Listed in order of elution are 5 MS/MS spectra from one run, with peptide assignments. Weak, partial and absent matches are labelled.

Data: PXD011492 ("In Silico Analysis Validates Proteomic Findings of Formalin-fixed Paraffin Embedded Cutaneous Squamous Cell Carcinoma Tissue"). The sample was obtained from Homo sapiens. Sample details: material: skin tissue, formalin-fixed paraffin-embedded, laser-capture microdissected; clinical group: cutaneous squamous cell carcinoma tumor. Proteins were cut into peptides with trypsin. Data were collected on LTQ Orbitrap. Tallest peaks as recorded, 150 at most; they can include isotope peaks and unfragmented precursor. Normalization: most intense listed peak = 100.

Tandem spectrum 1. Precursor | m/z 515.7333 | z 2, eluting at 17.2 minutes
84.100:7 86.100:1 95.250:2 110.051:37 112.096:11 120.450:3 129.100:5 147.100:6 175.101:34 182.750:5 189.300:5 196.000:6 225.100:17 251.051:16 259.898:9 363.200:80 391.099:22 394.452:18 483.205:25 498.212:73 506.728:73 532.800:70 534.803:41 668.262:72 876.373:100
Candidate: HSGRDDTSR
Certainty: medium
Fragment annotation: 876.373: y8-NH3; 363.200: y3; 506.728: parent-H2O^2; 668.262: b6; 225.100: b2

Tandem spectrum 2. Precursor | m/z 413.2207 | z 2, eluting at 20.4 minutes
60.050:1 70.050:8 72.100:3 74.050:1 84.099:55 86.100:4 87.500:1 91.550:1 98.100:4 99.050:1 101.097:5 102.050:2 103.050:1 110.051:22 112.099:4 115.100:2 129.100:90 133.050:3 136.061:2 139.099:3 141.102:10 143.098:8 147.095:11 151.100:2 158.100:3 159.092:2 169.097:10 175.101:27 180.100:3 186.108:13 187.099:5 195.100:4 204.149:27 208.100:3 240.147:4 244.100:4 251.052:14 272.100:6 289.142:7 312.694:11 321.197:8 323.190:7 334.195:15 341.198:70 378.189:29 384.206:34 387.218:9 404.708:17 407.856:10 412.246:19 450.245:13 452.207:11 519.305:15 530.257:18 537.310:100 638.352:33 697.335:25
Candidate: KC(cam)PVHGK
Certainty: fairly high
Elemental formula: C35H60N12O9S
Protein match: Tripartite motif-containing protein 29 (TRIM29, Q14134)
Residues the ladder does not order: P3-V4, H5-K7
Fragment annotation: 537.310: y5; 341.198: y3; 697.335: y6; 404.708: parent-NH3^2

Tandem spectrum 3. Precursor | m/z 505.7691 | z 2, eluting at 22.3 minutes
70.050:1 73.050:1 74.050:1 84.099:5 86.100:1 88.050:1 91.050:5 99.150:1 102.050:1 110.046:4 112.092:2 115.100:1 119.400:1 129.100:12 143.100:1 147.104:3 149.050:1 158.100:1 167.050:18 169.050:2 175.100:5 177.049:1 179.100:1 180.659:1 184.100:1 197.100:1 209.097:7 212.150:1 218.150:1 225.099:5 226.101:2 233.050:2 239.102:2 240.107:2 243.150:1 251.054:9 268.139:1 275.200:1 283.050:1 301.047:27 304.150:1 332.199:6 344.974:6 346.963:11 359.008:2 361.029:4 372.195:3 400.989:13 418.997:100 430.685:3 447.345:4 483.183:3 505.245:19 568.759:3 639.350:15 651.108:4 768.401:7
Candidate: NKEGLHNAK
Certainty: fairly high
Elemental formula: C42H71N15O14
Protein match: Hexokinase-1 (HK1, P19367)
Residues the ladder does not order: N1-K2, G4-H6, A8-K9
Fragment annotation: 768.401: y7; 332.199: y3; 372.195: b3; 243.150: b2; 218.150: y2; 86.100: immonium L/I

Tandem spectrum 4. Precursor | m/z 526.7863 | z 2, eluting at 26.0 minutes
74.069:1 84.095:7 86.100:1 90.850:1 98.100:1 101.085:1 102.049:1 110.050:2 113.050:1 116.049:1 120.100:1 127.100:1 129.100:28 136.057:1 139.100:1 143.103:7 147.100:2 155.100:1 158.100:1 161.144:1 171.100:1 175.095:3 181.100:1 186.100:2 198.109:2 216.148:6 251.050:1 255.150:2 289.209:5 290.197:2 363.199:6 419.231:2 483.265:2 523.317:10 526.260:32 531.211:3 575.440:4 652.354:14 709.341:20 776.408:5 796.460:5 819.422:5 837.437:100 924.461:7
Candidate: KSKEYIER
Certainty: low
Could also be: KTLNAGAYSK [very low]
More than one peptide fits the precursor and some of the fragments.
Fragment annotation (top candidate): 837.437: y6; 709.341: y5; 924.461: y7; 819.422: y6-H2O; 419.231: y6^2

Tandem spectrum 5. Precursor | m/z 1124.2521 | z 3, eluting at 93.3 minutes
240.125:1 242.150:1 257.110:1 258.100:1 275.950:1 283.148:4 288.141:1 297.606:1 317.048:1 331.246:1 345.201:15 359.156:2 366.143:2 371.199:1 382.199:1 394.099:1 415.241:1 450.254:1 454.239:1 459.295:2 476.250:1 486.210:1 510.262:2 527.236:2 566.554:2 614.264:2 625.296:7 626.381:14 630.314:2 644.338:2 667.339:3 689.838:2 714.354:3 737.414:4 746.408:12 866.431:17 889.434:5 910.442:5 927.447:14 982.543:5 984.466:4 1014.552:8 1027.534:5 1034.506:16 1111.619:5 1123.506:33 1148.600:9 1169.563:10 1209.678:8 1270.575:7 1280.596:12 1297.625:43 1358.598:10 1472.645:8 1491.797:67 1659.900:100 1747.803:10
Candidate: DLEQQKGQLEQPVFAPAPGQVQDIQPALPTK
Certainty: fairly high
Elemental formula: C150H240N40O48
Protein match: Involucrin (IVL, P07476)
Residues the ladder does not order: D1-Q4, K6-Q8, L9-E10, P12-A15, P16-A17, P18-Q20, V21-Q22, D23-Q25, P26-K31
Fragment annotation: 1659.900: y16; 1491.797: y14; 1297.625: b11; 626.381: y6; 927.447: b8; 1280.596: b11-NH3; 746.408: y14^2; 1169.563: b10; 1209.678: y11; 982.543: y9; 910.442: b8-NH3; 737.414: y7-NH3; 510.262: int. PGQVQ; 614.264: b5; 486.210: b4